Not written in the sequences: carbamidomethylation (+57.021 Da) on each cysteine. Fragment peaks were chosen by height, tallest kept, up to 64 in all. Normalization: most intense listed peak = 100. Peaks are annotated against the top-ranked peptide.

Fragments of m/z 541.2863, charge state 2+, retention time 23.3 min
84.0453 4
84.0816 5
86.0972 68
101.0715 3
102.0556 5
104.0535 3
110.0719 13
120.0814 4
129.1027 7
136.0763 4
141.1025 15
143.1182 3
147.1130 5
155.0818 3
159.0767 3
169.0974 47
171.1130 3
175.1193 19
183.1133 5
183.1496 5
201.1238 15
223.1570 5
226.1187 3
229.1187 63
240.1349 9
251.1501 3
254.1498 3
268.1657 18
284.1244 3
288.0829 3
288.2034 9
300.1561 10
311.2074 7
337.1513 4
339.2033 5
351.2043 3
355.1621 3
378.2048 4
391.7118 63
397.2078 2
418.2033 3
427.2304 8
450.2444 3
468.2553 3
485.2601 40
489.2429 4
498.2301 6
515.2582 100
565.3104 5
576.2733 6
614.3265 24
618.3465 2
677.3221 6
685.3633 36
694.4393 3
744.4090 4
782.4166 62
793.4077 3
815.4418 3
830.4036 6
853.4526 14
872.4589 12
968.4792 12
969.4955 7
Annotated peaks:
- 84.0453: imm(E-H2O)
- 86.0972: imm(L/I)
- 102.0556: imm(E)
- 141.1025: AP-CO internal
- 143.1182: AV-CO internal
- 169.0974: AP internal
- 171.1130: AV internal
- 175.1193: y1
- 201.1238: a2
- 229.1187: b2
- 240.1349: APA internal
- 284.1244: DAP internal
- 300.1561: b3
- 355.1621: DAPA internal
- 391.7118: y7++
- 397.2078: b4
- 418.2033: y3
- 427.2304: y8++
- 498.2301: y4-NH3
- 515.2582: y4
- 614.3265: y5
- 685.3633: y6
- 782.4166: y7
- 853.4526: y8
- 968.4792: y9
- 969.4955: y9 iso1
First choice: LDAPAVPNER
Reliability: very strong, 99%
Precursor error: +1.5 ppm
Explained intensity: 73%
From protein: DUF1778 domain-containing protein (GPY51_23070, A0A6L9JRY2)
Residues: 72-81
Precursor neutral mass: 1080.558 Da
Residues whose order the peaks leave open: N8-E9
Apparently also in the isolation window: LPGAQLEQAR (2+), giving b3 268.1657, b4 339.2033, y6 744.4090, y7 815.4418, y8 872.4589

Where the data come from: The sample was sourced from Photorhabdus laumondii. Protease used: trypsin. The data come from Q Exactive.